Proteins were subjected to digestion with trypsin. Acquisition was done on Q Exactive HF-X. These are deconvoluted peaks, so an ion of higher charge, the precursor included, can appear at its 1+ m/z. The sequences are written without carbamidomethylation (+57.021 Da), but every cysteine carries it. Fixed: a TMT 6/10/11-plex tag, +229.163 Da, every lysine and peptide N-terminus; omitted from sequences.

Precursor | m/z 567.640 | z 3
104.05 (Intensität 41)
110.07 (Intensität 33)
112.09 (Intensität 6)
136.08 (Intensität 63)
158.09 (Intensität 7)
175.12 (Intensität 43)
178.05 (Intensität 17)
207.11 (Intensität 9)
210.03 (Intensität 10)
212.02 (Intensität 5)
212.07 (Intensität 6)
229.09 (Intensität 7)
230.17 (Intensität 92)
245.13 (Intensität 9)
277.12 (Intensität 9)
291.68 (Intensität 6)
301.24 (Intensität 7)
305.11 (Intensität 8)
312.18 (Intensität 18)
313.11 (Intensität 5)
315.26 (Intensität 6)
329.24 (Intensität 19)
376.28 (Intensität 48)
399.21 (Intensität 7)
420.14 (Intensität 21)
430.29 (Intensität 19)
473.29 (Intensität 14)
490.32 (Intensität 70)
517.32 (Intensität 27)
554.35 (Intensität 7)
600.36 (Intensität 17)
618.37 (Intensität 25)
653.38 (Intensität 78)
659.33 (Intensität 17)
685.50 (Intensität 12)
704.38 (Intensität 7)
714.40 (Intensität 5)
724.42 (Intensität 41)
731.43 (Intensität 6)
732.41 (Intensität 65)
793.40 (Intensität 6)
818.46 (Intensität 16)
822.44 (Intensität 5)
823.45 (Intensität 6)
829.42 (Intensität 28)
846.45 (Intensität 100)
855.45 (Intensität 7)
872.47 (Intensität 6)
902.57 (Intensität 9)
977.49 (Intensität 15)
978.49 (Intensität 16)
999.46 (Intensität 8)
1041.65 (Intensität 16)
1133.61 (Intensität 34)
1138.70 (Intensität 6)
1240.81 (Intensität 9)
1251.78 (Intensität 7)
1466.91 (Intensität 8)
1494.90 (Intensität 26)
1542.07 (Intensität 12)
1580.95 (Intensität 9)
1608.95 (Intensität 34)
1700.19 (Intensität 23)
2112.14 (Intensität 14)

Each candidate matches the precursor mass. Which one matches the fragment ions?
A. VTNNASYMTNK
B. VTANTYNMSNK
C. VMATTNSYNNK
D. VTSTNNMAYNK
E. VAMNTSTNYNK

VTSTNNMAYNK (D).

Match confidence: secure, 99%
Assigned peaks: 376.28 (y(1)), 490.32 (y(2)), 653.38 (y(3)), 724.42 (y(4)), 329.24 (b(1)), 430.29 (b(2)), 517.32 (b(3)), 618.37 (b(4)), 732.41 (b(5)), 846.45 (b(6)), 977.49 (b(7)), 473.29 (y(2)-NH3), 600.36 (b(4)-H2O), 714.40 (b(5)-H2O), 829.42 (b(6)-NH3), 301.24 (a(1)), 818.46 (a(6)), 229.09 (internal-NN), 104.05 (immonium M), 136.08 (immonium Y), 230.17 (whole tag), 978.49 (b(7) 13C)